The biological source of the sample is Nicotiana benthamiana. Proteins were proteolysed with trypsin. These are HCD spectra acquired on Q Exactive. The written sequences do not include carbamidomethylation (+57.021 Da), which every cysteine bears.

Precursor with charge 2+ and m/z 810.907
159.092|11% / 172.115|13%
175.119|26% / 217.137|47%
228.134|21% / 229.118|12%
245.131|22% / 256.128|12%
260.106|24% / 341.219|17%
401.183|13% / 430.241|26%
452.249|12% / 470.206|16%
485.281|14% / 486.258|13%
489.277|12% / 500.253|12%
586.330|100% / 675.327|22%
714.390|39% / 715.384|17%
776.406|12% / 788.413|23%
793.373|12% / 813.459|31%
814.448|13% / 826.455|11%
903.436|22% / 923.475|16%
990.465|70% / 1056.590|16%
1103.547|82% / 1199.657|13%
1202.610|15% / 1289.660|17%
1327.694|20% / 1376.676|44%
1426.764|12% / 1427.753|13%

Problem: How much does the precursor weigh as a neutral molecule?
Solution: That works out to 1619.799 Da: (m/z − 1.00728) × 2.

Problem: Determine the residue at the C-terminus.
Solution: That is arginine (R).

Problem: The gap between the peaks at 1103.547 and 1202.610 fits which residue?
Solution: Measured gap 99.063 versus residue mass 99.068: a match to valine (V).

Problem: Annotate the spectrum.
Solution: 175.12 (y1 +R), 430.24 (y4 +PSA), 675.33 (y6 +NM), 788.41 (y7 +I), 903.44 (y8 +D), 990.47 (y9 +S), 1103.55 (y10 +L), 1202.61 (y11 +V), 1289.66 (y12 +S), 1376.68 (y13 +S), 245.13 (b2 +MI), 401.18 (b4-H2O), 500.25 (b5-H2O), 217.14 (a2), 228.13 (internal IN), 229.12 (internal DI), 256.13 (internal PSA)

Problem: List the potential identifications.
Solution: MISSVLSDINMPSAR
Estimated confidence: 0.99

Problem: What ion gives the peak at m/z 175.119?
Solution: Peak m/z 175.119 -> y1: the last residue (R), charge 1+.

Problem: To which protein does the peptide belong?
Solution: AAA-ATPase At3g50940 (LOC107777233, A0A1S3YKD5, Nicotiana tabacum), residues 1 to 15.

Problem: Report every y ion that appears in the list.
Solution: y1, y4, y6, y7, y8, y9, y10, y11, y12 and y13.